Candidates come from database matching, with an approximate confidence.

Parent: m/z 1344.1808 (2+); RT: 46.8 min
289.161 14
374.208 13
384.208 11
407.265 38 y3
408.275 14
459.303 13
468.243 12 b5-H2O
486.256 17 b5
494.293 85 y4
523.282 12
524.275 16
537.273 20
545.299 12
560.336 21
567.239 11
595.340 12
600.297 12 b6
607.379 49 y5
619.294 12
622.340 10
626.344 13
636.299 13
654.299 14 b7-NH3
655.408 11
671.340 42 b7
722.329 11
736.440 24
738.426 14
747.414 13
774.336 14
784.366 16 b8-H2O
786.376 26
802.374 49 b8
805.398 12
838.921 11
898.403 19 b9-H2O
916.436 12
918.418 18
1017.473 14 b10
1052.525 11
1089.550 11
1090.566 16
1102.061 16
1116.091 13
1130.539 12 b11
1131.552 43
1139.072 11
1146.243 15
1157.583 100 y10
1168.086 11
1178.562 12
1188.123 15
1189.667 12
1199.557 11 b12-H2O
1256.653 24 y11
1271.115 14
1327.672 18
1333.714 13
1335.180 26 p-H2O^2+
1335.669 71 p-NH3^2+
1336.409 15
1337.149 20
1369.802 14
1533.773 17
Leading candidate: GVSIENAMNTLSTLVGSNYEISFIK (very high)
Mods: none
Elemental formula: C118H191N29O40S
Theoretical neutral mass: 2686.3524 Da
Precursor mass error: -2.0 ppm
Intensity explained: 47%
Cleavages seen: 11 of 24
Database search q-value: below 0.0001

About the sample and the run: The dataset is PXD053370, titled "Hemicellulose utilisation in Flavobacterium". The origin of the sample is Flavobacterium sp. F52. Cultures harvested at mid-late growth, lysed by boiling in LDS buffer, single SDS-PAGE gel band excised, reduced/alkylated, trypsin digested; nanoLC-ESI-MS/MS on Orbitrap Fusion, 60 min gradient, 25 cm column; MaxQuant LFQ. Experimental condition: material: whole cells; medium: minimal A medium with glucose. Enzyme: trypsin. The mass spectrometer used for acquisition was Orbitrap Fusion.